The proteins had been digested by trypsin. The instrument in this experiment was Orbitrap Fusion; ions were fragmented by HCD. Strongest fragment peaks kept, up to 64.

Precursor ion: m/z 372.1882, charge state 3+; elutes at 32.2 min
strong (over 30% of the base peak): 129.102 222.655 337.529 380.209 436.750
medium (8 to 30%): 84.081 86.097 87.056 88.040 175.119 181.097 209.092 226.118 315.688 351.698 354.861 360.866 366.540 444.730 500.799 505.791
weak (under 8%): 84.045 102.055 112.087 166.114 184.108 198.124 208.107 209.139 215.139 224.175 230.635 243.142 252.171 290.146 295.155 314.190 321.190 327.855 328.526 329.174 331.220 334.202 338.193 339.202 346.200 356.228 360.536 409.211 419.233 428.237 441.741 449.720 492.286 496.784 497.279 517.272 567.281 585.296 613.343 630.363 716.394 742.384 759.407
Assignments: y1 +R at 175.119, y2 +R at 331.220, y2++ at 166.114, y3++ +E at 230.635, y4++ +E at 295.155, y5++ +L at 351.698, y6++ +D at 409.211, y7++ +A at 444.730, y8+++ +P at 329.174, y2-NH3 at 314.190, b2-H2O at 209.092, a1 at 102.055, imm(E-H2O) at 84.045, imm(L/I) at 86.097, imm(D) at 88.040, imm(R-NH3) at 112.087
Peptide: EPADLEERR (99%)
PTMs: none; Formula: C45H75N15O18; Matched intensity: 23%; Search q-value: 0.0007; Neutral mass: 1113.543 Da